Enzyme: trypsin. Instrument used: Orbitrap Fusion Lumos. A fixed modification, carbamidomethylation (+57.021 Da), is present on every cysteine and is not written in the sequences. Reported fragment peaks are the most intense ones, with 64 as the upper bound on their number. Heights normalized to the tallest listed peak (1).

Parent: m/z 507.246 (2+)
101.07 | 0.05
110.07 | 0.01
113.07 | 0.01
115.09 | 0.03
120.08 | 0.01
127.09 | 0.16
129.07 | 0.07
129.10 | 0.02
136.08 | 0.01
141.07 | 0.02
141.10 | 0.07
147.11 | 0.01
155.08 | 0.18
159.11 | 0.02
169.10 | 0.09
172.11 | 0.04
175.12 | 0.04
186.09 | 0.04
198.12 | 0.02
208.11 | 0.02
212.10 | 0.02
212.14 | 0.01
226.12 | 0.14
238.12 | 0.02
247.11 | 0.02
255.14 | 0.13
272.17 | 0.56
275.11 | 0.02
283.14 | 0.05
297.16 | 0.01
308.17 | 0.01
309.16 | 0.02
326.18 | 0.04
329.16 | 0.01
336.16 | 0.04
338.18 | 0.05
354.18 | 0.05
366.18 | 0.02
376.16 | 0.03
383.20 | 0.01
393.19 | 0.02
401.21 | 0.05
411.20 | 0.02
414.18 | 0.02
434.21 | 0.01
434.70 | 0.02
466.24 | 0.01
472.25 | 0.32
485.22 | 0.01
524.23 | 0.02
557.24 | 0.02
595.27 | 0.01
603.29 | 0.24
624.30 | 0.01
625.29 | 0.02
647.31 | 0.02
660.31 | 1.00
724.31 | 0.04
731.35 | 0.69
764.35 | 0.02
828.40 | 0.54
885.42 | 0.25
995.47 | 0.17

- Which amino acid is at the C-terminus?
  It is arginine (R).

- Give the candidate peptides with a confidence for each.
  GAGPAGMAEPR - 99%

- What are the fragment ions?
  a2 101.07
int(GP-CO) 127.09
b2 129.07
int(PA-CO) 141.10
int(GP) 155.08
int(PA) 169.10
y1 175.12
b3 186.09
int(AGP) 226.12
y2-NH3 255.14
y2 272.17
b4 283.14
int(AGPA) 297.16
a5 326.18
b5-H2O 336.16
b5 354.18
y7++ 366.18
y3-H2O 383.20
b6-H2O 393.19
y3 401.21
b6 411.20
y9-H2O++ 434.21
y9-NH3++ 434.70
y4 472.25
b7-H2O 524.23
int(PAGMAE) 557.24
b8-H2O 595.27
y5 603.29
y6 660.31
b9-H2O 724.31
y7 731.35
y8 828.40
y9 885.42

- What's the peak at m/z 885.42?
  The peak at m/z 885.42 is assigned to y9, which represents the last 9 residues (GPAGMAEPR), charge 1+.